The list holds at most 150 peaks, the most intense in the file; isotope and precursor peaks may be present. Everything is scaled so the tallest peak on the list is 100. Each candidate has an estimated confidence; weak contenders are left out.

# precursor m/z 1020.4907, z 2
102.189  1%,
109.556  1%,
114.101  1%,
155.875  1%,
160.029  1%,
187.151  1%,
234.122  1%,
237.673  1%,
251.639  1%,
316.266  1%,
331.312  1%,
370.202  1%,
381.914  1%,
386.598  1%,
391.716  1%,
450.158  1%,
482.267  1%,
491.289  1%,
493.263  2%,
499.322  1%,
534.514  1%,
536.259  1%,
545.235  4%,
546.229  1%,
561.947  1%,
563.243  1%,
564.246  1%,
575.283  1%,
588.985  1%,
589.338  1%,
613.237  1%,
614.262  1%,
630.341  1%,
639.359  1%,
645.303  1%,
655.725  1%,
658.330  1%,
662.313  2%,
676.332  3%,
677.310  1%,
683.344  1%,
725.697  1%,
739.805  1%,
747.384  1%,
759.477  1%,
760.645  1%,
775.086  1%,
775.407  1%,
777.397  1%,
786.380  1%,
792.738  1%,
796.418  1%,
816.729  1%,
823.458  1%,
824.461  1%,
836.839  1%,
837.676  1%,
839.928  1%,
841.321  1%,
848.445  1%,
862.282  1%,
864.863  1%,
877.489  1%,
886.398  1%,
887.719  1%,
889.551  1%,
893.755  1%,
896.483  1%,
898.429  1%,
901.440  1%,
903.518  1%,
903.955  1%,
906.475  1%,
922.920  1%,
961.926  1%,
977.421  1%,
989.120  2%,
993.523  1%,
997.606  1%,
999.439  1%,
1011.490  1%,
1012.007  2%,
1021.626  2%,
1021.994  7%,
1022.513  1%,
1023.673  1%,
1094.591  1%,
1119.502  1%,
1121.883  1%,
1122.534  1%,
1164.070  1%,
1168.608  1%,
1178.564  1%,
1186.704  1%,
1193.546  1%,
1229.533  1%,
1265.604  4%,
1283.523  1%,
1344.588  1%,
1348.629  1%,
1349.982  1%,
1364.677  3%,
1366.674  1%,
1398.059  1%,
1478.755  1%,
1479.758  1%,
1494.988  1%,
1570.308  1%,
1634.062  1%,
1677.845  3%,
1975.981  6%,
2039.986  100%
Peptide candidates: {"M[+15.9949]SQSIIVSGESGAGKTENTK": "highly likely"}
Modified residues: oxidation on M1
Molecular formula: C82H142N24O34S
Theoretical neutral mass: 2038.9841 Da
Precursor mass error: -8.5 ppm
From protein: Unconventional myosin-VI (MYO6, Q9UM54)
Protein positions: 143-162
Order not fixed by the main ion series: M1-Q3, G9-G12, G14-K20
Marked peaks:
777.397 → y7
848.445 → y8
1178.564 → y12
1265.604 → y13
1364.677 → y14
1677.845 → y17
450.158 → b4
563.243 → b5
676.332 → b6
775.407 → b7
545.235 → b5-H2O
546.229 → b5-NH3
658.330 → b6-H2O
901.440 → b9-H2O
1011.490 → precursor-H2O 2+
2039.986 → precursor
564.246 → b5 13C

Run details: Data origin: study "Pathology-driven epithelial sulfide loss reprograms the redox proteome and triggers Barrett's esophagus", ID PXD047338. The sample is from Homo sapiens. The study examines protein persulfidation and total proteome changes in esophageal epithelium across healthy squamous, reflux-exposed (GERD) and metaplastic (Barrett's esophagus) tissue from patients. Experimental models altering hydrogen sulfide levels are also used. Sample details: material: esophageal biopsy. The peptides result from digestion with trypsin. For these measurements the instrument was timsTOF Pro 2.